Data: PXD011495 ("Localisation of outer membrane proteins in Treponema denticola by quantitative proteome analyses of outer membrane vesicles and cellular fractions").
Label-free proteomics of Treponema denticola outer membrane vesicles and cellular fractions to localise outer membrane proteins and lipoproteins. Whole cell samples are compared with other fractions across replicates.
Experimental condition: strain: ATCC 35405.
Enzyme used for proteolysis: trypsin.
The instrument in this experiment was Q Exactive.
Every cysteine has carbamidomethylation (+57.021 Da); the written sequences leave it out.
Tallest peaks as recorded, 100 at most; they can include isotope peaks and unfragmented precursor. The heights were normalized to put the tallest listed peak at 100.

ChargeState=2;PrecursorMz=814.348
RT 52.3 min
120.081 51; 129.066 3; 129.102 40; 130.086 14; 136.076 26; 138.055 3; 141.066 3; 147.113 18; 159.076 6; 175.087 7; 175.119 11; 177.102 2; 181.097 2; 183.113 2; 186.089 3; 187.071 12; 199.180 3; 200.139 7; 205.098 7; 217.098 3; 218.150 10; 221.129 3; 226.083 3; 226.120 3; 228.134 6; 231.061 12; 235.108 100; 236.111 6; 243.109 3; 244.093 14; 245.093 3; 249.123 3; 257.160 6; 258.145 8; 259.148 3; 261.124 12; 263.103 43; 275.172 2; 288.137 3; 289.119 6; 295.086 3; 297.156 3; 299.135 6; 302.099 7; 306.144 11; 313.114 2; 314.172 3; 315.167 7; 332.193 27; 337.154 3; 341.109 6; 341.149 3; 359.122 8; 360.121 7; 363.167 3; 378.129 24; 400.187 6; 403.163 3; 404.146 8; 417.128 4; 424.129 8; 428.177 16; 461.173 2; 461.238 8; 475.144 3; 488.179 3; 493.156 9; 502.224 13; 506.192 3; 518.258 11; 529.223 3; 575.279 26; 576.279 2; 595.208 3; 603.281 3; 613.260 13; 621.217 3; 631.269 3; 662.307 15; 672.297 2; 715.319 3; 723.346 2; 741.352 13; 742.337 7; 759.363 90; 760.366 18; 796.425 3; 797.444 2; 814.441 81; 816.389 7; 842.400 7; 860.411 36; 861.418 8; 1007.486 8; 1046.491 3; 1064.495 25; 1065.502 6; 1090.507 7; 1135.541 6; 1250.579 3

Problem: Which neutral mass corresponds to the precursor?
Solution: Subtract 1.00728 from the m/z and multiply the result by 2: 1626.681 Da.

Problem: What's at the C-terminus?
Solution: K, that is, lysine.

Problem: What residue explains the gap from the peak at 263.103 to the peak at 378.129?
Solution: Subtraction gives 115.026, which matches the residue mass of aspartate (D) (115.027).

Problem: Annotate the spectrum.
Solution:
147.11 y1+
275.17 y2+
332.19 y3+
461.24 y4+
518.26 y5+
575.28 y6+
662.31 y7+
759.36 y8+
860.41 y9+
1007.49 y10+
1064.50 y11+
1135.54 y12+
1250.58 y13+
263.10 b2+
378.13 b3+
493.16 b4+
621.22 b6+
129.10 y1-H2O+
130.09 y1-NH3+
257.16 y2-H2O+
258.15 y2-NH3+
315.17 y3-NH3+
741.35 y8-H2O+
742.34 y8-NH3+
842.40 y9-H2O+
1046.49 y11-H2O+
475.14 b4-H2O+
235.11 a2+
129.07 int(AG)
159.08 int(DA-CO)
177.10 int(GF-CO)
186.09 int(GQ)
187.07 int(DA)
205.10 int(GF)
221.13 int(FT-CO)
231.06 int(DD)
244.09 int(DAG)
249.12 int(FT)
288.14 int(GFT-H2O)
299.14 int(PSGG)
302.10 int(DDA)
306.14 int(GFT)
359.12 int(DDAG)
428.18 int(PSGGE)
120.08 imm F
236.11 a2+ 13C
245.09 int(DAG) 13C
259.15 y2-NH3+ 13C
576.28 y6+ 13C
760.37 y8+ 13C
861.42 y9+ 13C
1065.50 y11+ 13C

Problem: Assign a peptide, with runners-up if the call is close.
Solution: DFDDAGFTPSGGEGQK (99%)

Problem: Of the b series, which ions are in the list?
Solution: b2, b3, b4 and b6.